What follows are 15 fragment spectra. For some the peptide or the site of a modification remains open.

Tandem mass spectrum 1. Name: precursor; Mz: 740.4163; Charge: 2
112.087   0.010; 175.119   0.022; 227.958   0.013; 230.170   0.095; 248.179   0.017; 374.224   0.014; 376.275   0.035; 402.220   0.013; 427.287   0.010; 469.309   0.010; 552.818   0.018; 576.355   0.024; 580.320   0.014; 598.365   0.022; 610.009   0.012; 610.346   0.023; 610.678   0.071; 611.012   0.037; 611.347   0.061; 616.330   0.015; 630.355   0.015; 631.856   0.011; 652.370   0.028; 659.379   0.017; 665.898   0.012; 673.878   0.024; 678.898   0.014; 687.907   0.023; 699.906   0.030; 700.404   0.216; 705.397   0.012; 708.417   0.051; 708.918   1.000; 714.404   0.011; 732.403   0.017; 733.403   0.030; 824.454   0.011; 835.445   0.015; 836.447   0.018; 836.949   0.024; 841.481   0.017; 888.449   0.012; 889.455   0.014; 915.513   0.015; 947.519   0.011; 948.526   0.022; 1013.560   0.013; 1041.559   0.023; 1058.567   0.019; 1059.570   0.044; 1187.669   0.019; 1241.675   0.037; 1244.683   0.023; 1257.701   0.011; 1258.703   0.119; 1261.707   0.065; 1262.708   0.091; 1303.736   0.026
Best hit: [TMT6plex]-M[Oxidation]RLEEAEK[TMT6plex]
Probability correct: 90%
Calculated mass: 1478.8169 Da
Mass error: +0.8 ppm
Bonds covered: 4 of 7
Neutral mass: 1478.818 Da
Peak assignments: immonium R-NH3 = 112.087, intact tag = 230.170, y1 = 376.275, b2-CH4SO = 469.309, y3 = 576.355, y4 = 705.397, parent-CH4SO++ = 708.417, y6 = 947.519

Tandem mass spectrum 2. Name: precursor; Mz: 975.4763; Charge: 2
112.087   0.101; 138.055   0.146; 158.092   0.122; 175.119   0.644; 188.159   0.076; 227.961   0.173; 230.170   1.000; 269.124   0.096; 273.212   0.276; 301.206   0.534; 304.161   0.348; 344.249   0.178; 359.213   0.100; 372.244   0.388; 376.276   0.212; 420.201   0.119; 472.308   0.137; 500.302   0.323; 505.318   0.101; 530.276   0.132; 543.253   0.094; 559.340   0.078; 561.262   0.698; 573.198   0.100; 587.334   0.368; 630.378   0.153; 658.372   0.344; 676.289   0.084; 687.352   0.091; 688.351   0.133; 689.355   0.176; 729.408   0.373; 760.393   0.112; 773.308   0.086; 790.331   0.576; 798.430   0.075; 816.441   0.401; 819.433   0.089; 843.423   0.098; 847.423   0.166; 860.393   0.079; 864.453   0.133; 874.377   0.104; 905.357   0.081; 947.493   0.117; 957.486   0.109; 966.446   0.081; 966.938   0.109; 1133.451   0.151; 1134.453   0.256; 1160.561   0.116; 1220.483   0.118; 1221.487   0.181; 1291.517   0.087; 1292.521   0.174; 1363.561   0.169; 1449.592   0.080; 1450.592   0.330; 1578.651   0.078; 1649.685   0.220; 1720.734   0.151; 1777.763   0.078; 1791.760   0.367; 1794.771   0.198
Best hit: [TMT6plex]-GQDNDDQSQEVEK[TMT6plex]
Probability correct: 70%
Lower-ranked matches: something else (30%)
Neutral mass: 1948.938 Da
Peak assignments: intact tag = 230.170, y1 = 376.276, y2 = 505.318, b3 = 530.276, b6 = 874.377

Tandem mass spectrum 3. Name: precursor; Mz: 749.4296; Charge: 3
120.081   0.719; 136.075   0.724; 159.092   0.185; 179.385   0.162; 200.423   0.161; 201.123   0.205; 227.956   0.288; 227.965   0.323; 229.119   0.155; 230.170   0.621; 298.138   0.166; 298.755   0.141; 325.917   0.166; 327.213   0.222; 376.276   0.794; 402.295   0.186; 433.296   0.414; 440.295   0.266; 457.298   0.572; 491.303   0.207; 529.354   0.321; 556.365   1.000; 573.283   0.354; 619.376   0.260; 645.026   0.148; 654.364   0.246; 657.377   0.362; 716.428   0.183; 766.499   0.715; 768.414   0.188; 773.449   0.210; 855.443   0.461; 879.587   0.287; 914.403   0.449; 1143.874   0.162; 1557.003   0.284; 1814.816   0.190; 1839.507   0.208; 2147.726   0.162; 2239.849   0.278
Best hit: [TMT6plex]-NIVPILLDANVSNYDK[TMT6plex]
Probability correct: 99%
Calculated mass: 2245.2724 Da
Mass error: -2.4 ppm
Bonds covered: 9 of 15
Neutral mass: 2245.267 Da
Peak assignments: immonium Y = 136.075, intact tag = 230.170, y1 = 376.276, b2 = 457.298, y2 = 491.303, b3 = 556.365, y3 = 654.364, b5 = 766.499, y4 = 768.414, y5 = 855.443, b6 = 879.587

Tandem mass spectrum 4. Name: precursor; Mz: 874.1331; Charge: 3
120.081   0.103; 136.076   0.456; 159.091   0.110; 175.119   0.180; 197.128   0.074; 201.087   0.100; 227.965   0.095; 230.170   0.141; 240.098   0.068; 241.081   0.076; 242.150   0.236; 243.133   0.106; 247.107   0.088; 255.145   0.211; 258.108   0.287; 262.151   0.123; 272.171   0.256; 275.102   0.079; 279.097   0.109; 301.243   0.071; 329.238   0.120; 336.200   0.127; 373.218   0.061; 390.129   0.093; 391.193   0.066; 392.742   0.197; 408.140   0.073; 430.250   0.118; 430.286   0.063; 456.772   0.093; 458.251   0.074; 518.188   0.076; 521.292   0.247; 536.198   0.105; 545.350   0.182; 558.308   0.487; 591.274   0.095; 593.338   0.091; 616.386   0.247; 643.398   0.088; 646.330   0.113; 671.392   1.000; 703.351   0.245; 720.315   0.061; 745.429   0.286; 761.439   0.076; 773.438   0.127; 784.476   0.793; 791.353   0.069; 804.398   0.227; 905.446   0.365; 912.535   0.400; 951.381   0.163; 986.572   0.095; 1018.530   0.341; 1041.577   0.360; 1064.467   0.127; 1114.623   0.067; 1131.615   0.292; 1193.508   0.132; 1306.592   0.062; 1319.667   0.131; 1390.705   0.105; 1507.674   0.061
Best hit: [TMT6plex]-AEQLLQEYDAVLLTTGSTWPR
Probability correct: 99%
Calculated mass: 2619.3747 Da
Mass error: +1.0 ppm
Bonds covered: 17 of 20
Neutral mass: 2619.377 Da
Peak assignments: immonium Y = 136.076, immonium W = 159.091, y1 = 175.119, intact tag = 230.170, internal EQ-H2O = 240.098, internal QL = 242.150, y2-NH3 = 255.145, internal EQ = 258.108, y2 = 272.171, internal YD = 279.097, internal EYD-H2O = 390.129, internal EYD = 408.140, b2 = 430.250, y3 = 458.251, internal QEYD = 536.198, b3 = 558.308, a4 = 643.398, y5 = 646.330, b4 = 671.392, y6 = 703.351, b5 = 784.476, y7 = 804.398, y8 = 905.446, b6 = 912.535, y9 = 1018.530, b7 = 1041.577, y10 = 1131.615, b9 = 1319.667, b10 = 1390.705

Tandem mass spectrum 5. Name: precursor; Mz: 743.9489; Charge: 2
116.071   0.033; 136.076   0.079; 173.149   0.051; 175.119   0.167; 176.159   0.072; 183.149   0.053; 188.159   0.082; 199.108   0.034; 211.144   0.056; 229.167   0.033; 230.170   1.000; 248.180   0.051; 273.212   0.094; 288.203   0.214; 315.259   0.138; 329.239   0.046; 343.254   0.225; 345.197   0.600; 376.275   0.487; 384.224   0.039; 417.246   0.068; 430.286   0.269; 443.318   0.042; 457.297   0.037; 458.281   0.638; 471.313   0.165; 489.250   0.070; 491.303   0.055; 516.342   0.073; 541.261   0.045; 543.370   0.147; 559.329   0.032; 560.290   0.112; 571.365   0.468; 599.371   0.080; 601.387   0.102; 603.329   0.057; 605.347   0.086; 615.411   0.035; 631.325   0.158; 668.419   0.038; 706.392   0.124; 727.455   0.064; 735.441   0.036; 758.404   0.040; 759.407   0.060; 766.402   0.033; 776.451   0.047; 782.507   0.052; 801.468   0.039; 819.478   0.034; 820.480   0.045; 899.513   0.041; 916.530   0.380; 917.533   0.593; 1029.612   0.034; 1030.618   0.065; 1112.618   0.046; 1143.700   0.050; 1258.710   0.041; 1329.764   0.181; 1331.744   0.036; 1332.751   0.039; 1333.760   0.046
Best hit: [TMT6plex]-DLLPLTNDK[TMT6plex]
Probability correct: 99%
Calculated mass: 1485.8808 Da
Mass error: +1.6 ppm
Bonds covered: 8 of 8
Neutral mass: 1485.883 Da
Peak assignments: internal LP-CO = 183.149, internal LP = 211.144, intact tag = 230.170, b1 = 345.197, y1 = 376.275, a2 = 430.286, b2 = 458.281, y2 = 491.303, internal PLTND = 541.261, a3 = 543.370, b3 = 571.365, y3 = 605.347, b4 = 668.419, y4 = 706.392, parent-NH3++ = 735.441, y5-H2O = 801.468, y5 = 819.478, y6 = 916.530, y7 = 1029.612

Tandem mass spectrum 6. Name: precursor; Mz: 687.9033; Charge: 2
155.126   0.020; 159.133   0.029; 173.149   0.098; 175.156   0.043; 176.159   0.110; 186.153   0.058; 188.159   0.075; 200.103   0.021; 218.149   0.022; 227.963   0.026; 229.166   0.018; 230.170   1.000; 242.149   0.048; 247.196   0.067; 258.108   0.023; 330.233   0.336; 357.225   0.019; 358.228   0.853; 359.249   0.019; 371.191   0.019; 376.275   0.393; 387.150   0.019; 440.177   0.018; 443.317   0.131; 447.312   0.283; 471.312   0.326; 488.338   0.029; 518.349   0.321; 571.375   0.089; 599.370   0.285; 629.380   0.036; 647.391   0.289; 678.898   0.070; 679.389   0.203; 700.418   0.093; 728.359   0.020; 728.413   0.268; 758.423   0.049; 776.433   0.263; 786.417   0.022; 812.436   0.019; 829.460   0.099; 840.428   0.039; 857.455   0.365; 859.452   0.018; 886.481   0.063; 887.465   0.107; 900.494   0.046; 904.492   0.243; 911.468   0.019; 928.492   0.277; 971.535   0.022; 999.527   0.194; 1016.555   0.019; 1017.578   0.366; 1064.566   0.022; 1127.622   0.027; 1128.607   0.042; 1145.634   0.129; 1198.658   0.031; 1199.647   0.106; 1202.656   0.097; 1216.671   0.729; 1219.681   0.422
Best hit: [TMT6plex]-QLQEEAAK[TMT6plex]
Probability correct: 99%
Calculated mass: 1373.7920 Da
Mass error: +0.0 ppm
Bonds covered: 7 of 7
Neutral mass: 1373.792 Da
Peak assignments: intact tag = 230.170, internal LQ = 242.149, internal QE = 258.108, a1 = 330.233, b1 = 358.228, y1-NH3 = 359.249, internal LQE = 371.191, y1 = 376.275, internal QEE = 387.150, a2 = 443.317, y2 = 447.312, b2 = 471.312, y3 = 518.349, a3 = 571.375, b3 = 599.370, y4-H2O = 629.380, y4 = 647.391, parent-H2O++ = 678.898, parent-NH3++ = 679.389, a4 = 700.418, b4 = 728.413, y5-H2O = 758.423, y5 = 776.433, a5 = 829.460, b5-NH3 = 840.428, b5 = 857.455, y6-H2O = 886.481, y6-NH3 = 887.465, a6 = 900.494, y6 = 904.492, b6-NH3 = 911.468, b6 = 928.492, a7 = 971.535, b7 = 999.527, y7 = 1017.578

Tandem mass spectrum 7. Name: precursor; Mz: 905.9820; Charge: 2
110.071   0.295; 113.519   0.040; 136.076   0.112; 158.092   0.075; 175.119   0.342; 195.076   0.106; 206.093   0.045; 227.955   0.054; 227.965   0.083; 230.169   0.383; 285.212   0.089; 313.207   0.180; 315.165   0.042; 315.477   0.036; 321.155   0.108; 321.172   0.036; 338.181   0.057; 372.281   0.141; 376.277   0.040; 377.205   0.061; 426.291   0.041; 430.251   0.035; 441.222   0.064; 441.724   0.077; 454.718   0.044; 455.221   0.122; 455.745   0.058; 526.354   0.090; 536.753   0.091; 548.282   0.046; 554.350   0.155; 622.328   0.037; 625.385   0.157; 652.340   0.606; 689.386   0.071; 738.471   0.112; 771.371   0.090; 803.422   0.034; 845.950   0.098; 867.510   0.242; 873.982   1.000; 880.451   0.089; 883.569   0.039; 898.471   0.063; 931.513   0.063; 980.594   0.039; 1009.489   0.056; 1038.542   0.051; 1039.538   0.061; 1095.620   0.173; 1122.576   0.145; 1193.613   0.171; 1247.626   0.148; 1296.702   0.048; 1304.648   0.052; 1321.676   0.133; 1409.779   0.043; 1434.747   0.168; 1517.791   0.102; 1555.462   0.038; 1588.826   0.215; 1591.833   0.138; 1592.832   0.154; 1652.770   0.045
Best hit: [TMT6plex]-M[Oxidation]IQALELDSNLYR
Probability correct: 99%
Calculated mass: 1809.9498 Da
Mass error: -0.2 ppm
Bonds covered: 9 of 12
Neutral mass: 1809.949 Da
Peak assignments: immonium Y = 136.076, y1-NH3 = 158.092, y1 = 175.119, intact tag = 230.169, internal SNL = 315.165, y2-NH3 = 321.155, y2 = 338.181, b1 = 377.205, b2-CH4SO = 426.291, y4-NH3 = 548.282, b3-CH4SO = 554.350, b4-CH4SO = 625.385, y5 = 652.340, b4 = 689.386, b5-CH4SO = 738.471, b6-CH4SO = 867.510, parent-CH4SO++ = 873.982, y7 = 880.451, b6 = 931.513, b7-CH4SO = 980.594, y8 = 1009.489, b8-CH4SO = 1095.620, y9 = 1122.576, y10 = 1193.613, b10-CH4SO = 1296.702, y11-NH3 = 1304.648, y11 = 1321.676, b11-CH4SO = 1409.779, y12 = 1434.747

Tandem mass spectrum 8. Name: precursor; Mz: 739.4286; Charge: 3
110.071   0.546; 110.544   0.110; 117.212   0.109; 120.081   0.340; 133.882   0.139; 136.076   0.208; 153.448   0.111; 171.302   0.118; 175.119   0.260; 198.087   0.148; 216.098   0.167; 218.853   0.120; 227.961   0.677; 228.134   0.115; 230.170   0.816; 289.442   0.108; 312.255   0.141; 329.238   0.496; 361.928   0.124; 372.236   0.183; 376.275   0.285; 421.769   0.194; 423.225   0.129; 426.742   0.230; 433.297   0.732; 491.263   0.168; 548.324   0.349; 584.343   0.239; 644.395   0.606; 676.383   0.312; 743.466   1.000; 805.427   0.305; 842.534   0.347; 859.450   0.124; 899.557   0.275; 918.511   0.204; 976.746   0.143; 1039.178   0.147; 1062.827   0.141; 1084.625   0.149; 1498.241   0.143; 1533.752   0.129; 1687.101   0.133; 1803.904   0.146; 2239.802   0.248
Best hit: [TMT6plex]-VPFAVVGANTIIEQDGK[TMT6plex]
Probability correct: 99%
Calculated mass: 2215.2618 Da
Mass error: +1.0 ppm
Bonds covered: 12 of 16
Neutral mass: 2215.264 Da
Peak assignments: immonium F = 120.081, internal NT-H2O = 198.087, internal NT = 216.098, internal VGA = 228.134, intact tag = 230.170, b1 = 329.238, y1 = 376.275, y2 = 433.297, y3 = 548.324, b4 = 644.395, y4 = 676.383, b5 = 743.466, y5 = 805.427, b6 = 842.534, b7 = 899.557, y6 = 918.511, b9 = 1084.625

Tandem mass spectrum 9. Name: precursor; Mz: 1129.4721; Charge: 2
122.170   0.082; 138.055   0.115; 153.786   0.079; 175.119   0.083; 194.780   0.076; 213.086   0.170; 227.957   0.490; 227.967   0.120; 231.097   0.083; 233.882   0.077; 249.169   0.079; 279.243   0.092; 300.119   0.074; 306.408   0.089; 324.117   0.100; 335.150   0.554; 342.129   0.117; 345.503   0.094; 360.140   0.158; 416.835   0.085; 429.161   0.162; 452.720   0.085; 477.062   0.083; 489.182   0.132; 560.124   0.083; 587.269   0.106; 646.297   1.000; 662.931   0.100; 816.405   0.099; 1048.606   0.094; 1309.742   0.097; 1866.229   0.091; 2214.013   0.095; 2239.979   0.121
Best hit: [Acetyl]-STEESSPDSEYTSAVPVDC[Carbamidomethyl]R
Probability correct: 90%
Calculated mass: 2256.9329 Da
Mass error: -1.4 ppm
Bonds covered: 7 of 19
Neutral mass: 2256.930 Da
Peak assignments: y1 = 175.119, b2-H2O = 213.086, b2 = 231.097, internal SPD = 300.119, y2 = 335.150, b3-H2O = 342.129, b3 = 360.140, internal PDSE = 429.161, b4 = 489.182, y5 = 646.297, y7 = 816.405

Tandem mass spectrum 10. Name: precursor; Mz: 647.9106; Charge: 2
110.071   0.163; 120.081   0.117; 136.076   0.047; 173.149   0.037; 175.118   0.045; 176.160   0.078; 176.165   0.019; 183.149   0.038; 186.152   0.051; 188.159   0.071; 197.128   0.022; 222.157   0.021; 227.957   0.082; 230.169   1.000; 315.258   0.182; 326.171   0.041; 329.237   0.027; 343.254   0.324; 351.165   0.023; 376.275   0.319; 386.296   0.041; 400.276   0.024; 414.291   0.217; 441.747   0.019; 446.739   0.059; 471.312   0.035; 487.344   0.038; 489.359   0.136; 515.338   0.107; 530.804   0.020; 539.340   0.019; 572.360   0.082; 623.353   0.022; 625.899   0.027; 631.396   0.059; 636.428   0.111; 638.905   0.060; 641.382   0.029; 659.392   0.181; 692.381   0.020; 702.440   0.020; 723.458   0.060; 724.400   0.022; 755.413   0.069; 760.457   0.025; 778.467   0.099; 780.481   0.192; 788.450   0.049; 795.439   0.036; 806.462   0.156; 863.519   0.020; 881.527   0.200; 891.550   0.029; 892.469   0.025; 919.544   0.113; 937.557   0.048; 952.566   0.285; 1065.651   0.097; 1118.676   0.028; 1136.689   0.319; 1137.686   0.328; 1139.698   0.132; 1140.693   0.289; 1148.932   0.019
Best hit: [TMT6plex]-LATGSFLK[TMT6plex]
Probability correct: 99%
Calculated mass: 1293.8062 Da
Mass error: +0.3 ppm
Bonds covered: 7 of 7
Neutral mass: 1293.807 Da
Peak assignments: immonium F = 120.081, intact tag = 230.169, a1 = 315.258, b1 = 343.254, y1 = 376.275, a2 = 386.296, b2 = 414.291, a3 = 487.344, y2 = 489.359, b3 = 515.338, b4 = 572.360, a5 = 631.396, y3 = 636.428, parent-H2O++ = 638.905, b5-H2O = 641.382, b5 = 659.392, y4 = 723.458, a6 = 778.467, y5 = 780.481, b6-H2O = 788.450, b6 = 806.462, y6-H2O = 863.519, y6 = 881.527, a7 = 891.550, b7 = 919.544, y7 = 952.566

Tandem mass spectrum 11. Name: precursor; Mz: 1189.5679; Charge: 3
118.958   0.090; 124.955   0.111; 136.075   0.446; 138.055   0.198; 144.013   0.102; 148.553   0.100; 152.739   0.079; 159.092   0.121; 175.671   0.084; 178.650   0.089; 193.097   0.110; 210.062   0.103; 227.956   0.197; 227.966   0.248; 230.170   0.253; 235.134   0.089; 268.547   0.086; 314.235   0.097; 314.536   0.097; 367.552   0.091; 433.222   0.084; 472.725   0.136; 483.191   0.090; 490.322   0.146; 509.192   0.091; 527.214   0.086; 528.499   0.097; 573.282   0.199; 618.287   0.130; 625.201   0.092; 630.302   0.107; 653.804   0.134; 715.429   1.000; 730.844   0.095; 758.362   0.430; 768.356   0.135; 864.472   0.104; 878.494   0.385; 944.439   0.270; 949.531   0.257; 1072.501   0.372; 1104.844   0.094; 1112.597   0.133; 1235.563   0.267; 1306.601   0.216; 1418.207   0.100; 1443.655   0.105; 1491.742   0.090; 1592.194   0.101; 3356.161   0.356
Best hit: [TMT6plex]-NNDGQWQYATAGYTTVYEYYAYPQNK[TMT6plex]
Probability correct: 90%
Calculated mass: 3565.6832 Da
Mass error: -0.4 ppm
Bonds covered: 12 of 25
Neutral mass: 3565.682 Da
Peak assignments: immonium Y = 136.075, immonium W = 159.092, intact tag = 230.170, y2 = 490.322, internal EYYA = 527.214, b3 = 573.282, b4 = 630.302, y4 = 715.429, b5 = 758.362, y5 = 878.494, b6 = 944.439, y6 = 949.531, b7 = 1072.501, y7 = 1112.597, b8 = 1235.563, b9 = 1306.601

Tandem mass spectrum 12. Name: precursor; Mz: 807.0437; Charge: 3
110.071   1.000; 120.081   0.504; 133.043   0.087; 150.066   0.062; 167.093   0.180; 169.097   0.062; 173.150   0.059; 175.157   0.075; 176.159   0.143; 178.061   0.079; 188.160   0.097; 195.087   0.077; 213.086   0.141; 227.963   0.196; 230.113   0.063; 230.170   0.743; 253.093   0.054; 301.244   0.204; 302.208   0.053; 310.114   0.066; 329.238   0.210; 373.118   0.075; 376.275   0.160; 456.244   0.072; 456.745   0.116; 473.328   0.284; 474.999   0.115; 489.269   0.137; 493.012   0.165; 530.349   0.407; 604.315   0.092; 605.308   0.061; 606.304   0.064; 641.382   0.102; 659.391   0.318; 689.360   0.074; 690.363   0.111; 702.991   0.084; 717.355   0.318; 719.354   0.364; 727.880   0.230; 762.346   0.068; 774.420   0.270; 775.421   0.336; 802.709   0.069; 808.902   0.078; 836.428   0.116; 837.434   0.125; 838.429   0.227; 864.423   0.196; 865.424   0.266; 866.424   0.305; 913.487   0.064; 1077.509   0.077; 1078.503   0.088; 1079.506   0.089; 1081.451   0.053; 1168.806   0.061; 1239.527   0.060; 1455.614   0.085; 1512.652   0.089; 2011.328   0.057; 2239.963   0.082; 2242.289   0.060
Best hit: [TMT6plex]-VC[Carbamidomethyl]NNFPDC[Carbamidomethyl]TNGHDEGPK[TMT6plex]
Probability correct: 99%
Calculated mass: 2418.1098 Da
Mass error: -0.2 ppm
Bonds covered: 10 of 16
Neutral mass: 2418.109 Da
Peak assignments: immonium H = 110.071, immonium F = 120.081, immonium C(cam) = 133.043, internal GH-CO = 167.093, internal GH = 195.087, internal PD = 213.086, intact tag = 230.170, internal HD = 253.093, a1 = 301.244, internal GHD = 310.114, b1 = 329.238, internal PDC[Carbamidomethyl] = 373.118, y1 = 376.275, y6++ = 456.244, y2 = 473.328, b2 = 489.269, y3 = 530.349, y4-H2O = 641.382, y4 = 659.391, a4 = 689.360, b4 = 717.355, y5 = 774.420, a5 = 836.428, a5 isotope = 837.434, b5 = 864.423

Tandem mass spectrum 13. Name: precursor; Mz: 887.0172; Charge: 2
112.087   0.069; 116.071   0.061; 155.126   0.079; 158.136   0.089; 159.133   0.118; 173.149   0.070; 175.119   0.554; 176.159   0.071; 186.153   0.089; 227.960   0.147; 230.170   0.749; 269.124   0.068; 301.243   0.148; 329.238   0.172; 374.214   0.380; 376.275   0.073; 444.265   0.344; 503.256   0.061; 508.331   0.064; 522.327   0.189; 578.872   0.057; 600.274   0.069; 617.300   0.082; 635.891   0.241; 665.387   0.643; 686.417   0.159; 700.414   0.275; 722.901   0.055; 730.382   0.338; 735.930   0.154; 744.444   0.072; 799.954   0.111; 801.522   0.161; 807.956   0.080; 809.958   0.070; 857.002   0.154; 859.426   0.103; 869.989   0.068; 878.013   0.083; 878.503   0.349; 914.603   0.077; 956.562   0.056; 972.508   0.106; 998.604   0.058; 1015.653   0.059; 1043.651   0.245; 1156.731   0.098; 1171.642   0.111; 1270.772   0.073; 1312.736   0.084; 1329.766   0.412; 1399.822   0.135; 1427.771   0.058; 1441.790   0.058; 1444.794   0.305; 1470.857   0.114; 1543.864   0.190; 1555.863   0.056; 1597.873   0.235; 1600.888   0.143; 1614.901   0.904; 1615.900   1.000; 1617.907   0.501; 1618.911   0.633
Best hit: [TMT6plex]-VDK[TMT6plex]LELNEAQR
Probability correct: 99%
Calculated mass: 1772.0198 Da
Mass error: +0.0 ppm
Bonds covered: 10 of 10
Neutral mass: 1772.020 Da
Peak assignments: immonium R-NH3 = 112.087, y1 = 175.119, intact tag = 230.170, a1 = 301.243, b1 = 329.238, y3 = 374.214, b2 = 444.265, y4 = 503.256, b5++ = 522.327, b6++ = 578.872, y5-NH3 = 600.274, y5 = 617.300, b7++ = 635.891, y9++ = 665.387, b8++ = 700.414, y10++ = 722.901, y6 = 730.382, b9++ = 735.930, b10++ = 799.954, b3 = 801.522, y7 = 859.426, parent-H2O++ = 878.013, parent-NH3++ = 878.503, b4 = 914.603, y8 = 972.508, a5 = 1015.653, b5 = 1043.651, b6 = 1156.731, b7 = 1270.772, y9-NH3 = 1312.736, y9 = 1329.766, b8 = 1399.822, y10-NH3 = 1427.771, y10 = 1444.794, b9 = 1470.857

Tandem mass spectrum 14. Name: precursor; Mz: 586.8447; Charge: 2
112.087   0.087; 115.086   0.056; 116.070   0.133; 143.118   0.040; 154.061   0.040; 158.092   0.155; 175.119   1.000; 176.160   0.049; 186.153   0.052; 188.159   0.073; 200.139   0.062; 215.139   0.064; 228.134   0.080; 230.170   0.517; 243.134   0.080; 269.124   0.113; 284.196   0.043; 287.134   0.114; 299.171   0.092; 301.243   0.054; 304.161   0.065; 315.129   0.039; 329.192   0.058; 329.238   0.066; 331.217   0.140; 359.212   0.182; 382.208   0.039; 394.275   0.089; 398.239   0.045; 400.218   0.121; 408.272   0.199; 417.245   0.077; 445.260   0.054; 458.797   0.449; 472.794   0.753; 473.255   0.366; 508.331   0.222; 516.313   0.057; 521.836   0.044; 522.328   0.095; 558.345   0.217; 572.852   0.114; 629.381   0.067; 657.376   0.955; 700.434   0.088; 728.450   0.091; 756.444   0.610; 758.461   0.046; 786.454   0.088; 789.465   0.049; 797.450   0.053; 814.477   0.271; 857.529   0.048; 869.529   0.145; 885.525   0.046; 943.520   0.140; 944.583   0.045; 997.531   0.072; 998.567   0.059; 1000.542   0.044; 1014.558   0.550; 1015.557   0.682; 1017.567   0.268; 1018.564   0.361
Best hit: [TMT6plex]-ENIAVLER
Probability correct: 99%
Calculated mass: 1171.6764 Da
Mass error: -1.3 ppm
Bonds covered: 6 of 7
Neutral mass: 1171.675 Da
Peak assignments: immonium R-NH3 = 112.087, y1-NH3 = 158.092, y1 = 175.119, internal NI-CO = 200.139, internal LE-CO = 215.139, internal NI = 228.134, intact tag = 230.170, internal LE = 243.134, internal IAV = 284.196, y2-NH3 = 287.134, internal NIA = 299.171, y2 = 304.161, a1 = 331.217, b1 = 359.212, internal NIAV = 398.239, y3-NH3 = 400.218, y3 = 417.245, a2 = 445.260, b2 = 473.255, y4 = 516.313, a3 = 558.345, a4 = 629.381, b4 = 657.376, y6 = 700.434, a5 = 728.450, b5 = 756.444, y7-NH3 = 797.450, y7 = 814.477, b6 = 869.529, b7 = 998.567

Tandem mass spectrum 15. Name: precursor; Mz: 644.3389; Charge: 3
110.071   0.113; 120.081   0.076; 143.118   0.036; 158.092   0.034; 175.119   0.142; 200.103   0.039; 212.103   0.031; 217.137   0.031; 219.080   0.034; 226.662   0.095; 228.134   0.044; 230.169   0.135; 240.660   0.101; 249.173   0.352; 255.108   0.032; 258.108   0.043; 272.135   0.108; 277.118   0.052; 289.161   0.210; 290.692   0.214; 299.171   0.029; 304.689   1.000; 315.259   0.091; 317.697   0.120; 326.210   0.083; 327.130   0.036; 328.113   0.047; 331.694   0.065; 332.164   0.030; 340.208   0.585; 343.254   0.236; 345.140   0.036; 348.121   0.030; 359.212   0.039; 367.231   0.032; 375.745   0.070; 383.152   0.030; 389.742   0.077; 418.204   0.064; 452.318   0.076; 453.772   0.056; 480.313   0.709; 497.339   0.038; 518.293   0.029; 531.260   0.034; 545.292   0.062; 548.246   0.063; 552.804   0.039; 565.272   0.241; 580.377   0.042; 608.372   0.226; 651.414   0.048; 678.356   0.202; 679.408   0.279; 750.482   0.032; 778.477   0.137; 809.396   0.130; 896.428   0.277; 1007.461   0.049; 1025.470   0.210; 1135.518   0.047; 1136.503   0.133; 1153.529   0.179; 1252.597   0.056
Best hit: [TMT6plex]-IHQAVQESMIFENR
Probability correct: 99%
Calculated mass: 1929.9934 Da
Mass error: +0.8 ppm
Bonds covered: 13 of 13
Neutral mass: 1929.995 Da
Peak assignments: immonium H = 110.071, immonium F = 120.081, y1-NH3 = 158.092, y1 = 175.119, internal QA = 200.103, internal SM = 219.080, internal VQ = 228.134, intact tag = 230.169, b2++ = 240.660, internal QE = 258.108, y2-NH3 = 272.135, internal FE = 277.118, y2 = 289.161, internal QAV = 299.171, b3++ = 304.689, a1 = 315.259, internal QES-H2O = 327.130, b4-NH3++ = 331.694, internal SMI = 332.164, b4++ = 340.208, b1 = 343.254, internal QES = 345.140, internal ESM = 348.121, b5++ = 389.742, y3 = 418.204, a2 = 452.318, b6++ = 453.772, b2 = 480.313, b7++ = 518.293, y4-NH3 = 548.246, b8-H2O++ = 552.804, y4 = 565.272, a3 = 580.377, b3 = 608.372, a4 = 651.414, y5 = 678.356, b4 = 679.408, a5 = 750.482, b5 = 778.477, y6 = 809.396, y7 = 896.428, y8-H2O = 1007.461, y8 = 1025.470, y9-H2O = 1135.518, y9-NH3 = 1136.503, y9 = 1153.529, y10 = 1252.597

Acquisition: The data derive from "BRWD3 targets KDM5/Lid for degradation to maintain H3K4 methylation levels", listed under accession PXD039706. organism=Drosophila melanogaster. Sample details: material: embryos; time: 18-24 h after egg laying; extract: anti-HA immunoprecipitation; mixed conditions: BRWD3-HA IP and Oregon-R control IP, 3 replicates each. The digesting enzyme was trypsin. The instrument was Orbitrap Fusion, and the fragmentation method was HCD.